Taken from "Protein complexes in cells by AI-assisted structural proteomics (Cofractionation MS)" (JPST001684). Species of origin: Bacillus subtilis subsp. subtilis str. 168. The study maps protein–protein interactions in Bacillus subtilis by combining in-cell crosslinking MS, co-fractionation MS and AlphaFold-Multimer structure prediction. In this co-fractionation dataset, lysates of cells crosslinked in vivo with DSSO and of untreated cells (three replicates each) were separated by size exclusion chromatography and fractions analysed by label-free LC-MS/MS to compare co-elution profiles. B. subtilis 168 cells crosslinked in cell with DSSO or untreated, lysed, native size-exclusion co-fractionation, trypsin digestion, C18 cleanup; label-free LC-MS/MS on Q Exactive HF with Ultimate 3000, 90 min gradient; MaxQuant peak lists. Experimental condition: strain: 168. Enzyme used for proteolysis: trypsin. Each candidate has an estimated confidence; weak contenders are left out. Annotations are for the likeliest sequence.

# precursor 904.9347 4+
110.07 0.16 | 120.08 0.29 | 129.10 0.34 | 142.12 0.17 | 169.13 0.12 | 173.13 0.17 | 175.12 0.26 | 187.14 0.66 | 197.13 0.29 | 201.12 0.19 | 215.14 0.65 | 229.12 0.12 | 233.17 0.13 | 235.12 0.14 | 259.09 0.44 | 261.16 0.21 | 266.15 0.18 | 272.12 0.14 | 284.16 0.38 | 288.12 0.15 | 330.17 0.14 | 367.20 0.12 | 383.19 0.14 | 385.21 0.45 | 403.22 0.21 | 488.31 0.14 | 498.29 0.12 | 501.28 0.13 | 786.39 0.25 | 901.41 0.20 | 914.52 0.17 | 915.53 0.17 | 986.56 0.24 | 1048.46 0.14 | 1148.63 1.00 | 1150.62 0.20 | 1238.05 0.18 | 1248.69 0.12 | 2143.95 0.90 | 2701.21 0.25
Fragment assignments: y1 = 175.12, y18 = 2143.95, y23 = 2701.21, b2 = 215.14, b4 = 403.22, b2-H2O = 197.13, b3-H2O = 284.16, b4-H2O = 385.21, b5-H2O = 498.29, a2 = 187.14, int(SI-CO) = 173.13, int(SI) = 201.12, int(VE) = 229.12, int(PH) = 235.12, int(AES) = 288.12, int(ESI) = 330.17, H immonium = 110.07
Suggested sequence: ITSTIAESIVETLDPHGVMVVVEAEHM[+15.9949]C[+71.0371]MTMR [less likely]; or ITSTIAESIVETLDPHGVMVVVEAEHMC[+71.0371]M[+15.9949]TMR [less likely]; or ITSTIAESIVETLDPHGVM[+15.9949]VVVEAEHMC[+71.0371]MTMR [less likely]; or ITSTIAESIVETLDPHGVMVVVEAEHMC[+71.0371]MTM[+15.9949]R [less likely]
Measured neutral mass: 3615.710 Da